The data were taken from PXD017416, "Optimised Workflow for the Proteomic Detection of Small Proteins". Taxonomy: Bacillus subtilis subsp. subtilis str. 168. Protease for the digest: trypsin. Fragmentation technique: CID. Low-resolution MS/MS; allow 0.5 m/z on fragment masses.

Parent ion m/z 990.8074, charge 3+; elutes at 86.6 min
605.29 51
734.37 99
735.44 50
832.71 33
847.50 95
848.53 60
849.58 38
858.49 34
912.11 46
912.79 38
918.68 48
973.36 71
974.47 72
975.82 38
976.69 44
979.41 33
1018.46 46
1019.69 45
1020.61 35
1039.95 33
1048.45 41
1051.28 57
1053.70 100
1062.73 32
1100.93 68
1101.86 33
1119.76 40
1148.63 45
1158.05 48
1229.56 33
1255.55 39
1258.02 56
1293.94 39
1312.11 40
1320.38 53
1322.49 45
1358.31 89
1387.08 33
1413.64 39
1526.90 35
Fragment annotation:
y5	605.29
y6	734.37
y6 13C	735.44
y14++	832.71
y7	847.50
y7 13C	848.53
b17++	912.11
y8	918.68
b10	974.47
b18++	976.69
y18++	1048.45
b20++	1062.73
y10	1148.63
y24++	1320.38
Rank 1: AFIN(deam)GNTGVVFGEWSEIQ(deam)TAIEENQSK
Chance of being right: 65%
Other possibilities: AFINGN(deam)TGVVFGEWSEIQ(deam)TAIEENQSK (confidence 15%)
The peaks do not settle the modification site.
Neutral mass: 2969.400 Da